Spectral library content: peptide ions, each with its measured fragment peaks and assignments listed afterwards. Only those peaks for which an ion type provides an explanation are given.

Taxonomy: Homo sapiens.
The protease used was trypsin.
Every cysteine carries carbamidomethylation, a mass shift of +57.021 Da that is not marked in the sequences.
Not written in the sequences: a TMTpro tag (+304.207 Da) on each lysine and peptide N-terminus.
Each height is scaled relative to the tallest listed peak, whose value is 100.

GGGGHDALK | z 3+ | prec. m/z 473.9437
253.092 7 int(HD)
305.214 8 cleaved tag
310.114 2 int(GHD)
335.682 16 b5 2+
362.235 6 b1
384.191 3 b6-H2O 2+
393.196 45 b6 2+
419.256 4 b2
428.715 4 b7 2+
451.319 39 y1
476.278 18 b3
505.304 16 a4
533.299 100 b4
564.403 18 y2
635.440 16 y3
750.467 8 y4
785.385 6 b6
Posterior probability: 0.99

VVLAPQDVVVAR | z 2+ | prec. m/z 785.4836
175.118 42 y1
229.129 6 y2-NH3
305.213 33 cleaved tag
341.144 62 int(PQD)
376.287 29 a1
404.282 57 b1
412.182 12 int(APQD)
440.213 34 int(PQDV)
444.291 10 y4
503.351 39 b2
539.282 27 int(PQDVV)
543.360 100 y5
616.434 35 b3
638.349 9 int(PQDVVV)
641.361 7 y6-NH3
658.387 9 y6
687.471 56 b4
866.472 11 y8-NH3
883.498 52 y8
912.582 6 b6
954.535 42 y9
1027.610 20 b7
1067.619 36 y10
1166.687 73 y11
Posterior probability: 0.99